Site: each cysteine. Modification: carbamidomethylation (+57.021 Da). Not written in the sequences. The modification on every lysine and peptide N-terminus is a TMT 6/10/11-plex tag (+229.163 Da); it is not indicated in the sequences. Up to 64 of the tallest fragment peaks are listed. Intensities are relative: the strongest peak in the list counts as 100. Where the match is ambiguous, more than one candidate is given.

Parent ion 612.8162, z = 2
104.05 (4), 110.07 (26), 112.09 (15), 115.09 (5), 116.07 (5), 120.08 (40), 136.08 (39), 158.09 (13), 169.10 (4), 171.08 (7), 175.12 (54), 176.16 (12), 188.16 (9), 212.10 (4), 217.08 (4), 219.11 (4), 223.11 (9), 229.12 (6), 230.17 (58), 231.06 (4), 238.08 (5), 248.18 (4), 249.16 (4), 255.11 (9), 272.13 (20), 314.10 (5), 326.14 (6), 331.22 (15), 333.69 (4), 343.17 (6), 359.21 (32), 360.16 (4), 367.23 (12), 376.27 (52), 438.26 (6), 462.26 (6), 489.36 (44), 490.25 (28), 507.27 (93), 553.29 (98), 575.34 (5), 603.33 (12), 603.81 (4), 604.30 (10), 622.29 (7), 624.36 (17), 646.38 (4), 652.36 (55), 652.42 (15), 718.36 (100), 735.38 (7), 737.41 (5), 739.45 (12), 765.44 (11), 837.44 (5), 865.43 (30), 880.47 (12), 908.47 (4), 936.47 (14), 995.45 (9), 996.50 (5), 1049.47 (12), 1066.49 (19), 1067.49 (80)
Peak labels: 718.36 [b4] | 507.27 [y4] | 230.17 [cleaved tag] | 175.12 [y1] | 120.08 [imm(F)] | 359.21 [b1] | 865.43 [b5] | 490.25 [b2] | 272.13 [y2-NH3] | 331.22 [a1] | 112.09 [imm(R-NH3)] | 936.47 [b6] | 158.09 [y1-NH3] | 603.33 [b3] | 604.30 [precursor-NH3++] | 735.38 [y6] | 622.29 [y5] | 229.12 [int. ID] | 343.17 [y3-NH3] | 462.26 [a2] | 837.44 [a5] | 575.34 [a3] | 603.81 [precursor-H2O++] | 219.11 [int. FA] | 360.16 [int. MID] | 104.05 [imm(M)] | 908.47 [a6]
Shortlist:
1. EMIDFANR | firm
PTMs: only the fixed ones
Molecular formula: C50[13C]4H86N13[15N]O16S
Precursor error: +0.6 ppm
Backbone bonds with an ion: 7 of 7
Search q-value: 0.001
Protein: Glycerol-3-phosphate dehydrogenase [NAD(+)] (NEMVEDRAFT_v1g211642, A7SFV6)
Species: Nematostella vectensis
Measured neutral mass: 1223.618 Da

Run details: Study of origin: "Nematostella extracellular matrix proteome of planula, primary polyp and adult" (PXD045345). Sample: Nematostella vectensis. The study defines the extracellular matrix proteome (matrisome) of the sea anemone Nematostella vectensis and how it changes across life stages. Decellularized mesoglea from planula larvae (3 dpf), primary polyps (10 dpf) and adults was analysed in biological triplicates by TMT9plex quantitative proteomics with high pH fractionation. Recorded for this sample: material: decellularized mesoglea (extracellular matrix). The peptides come from proteins digested with trypsin. Recorded on Q Exactive.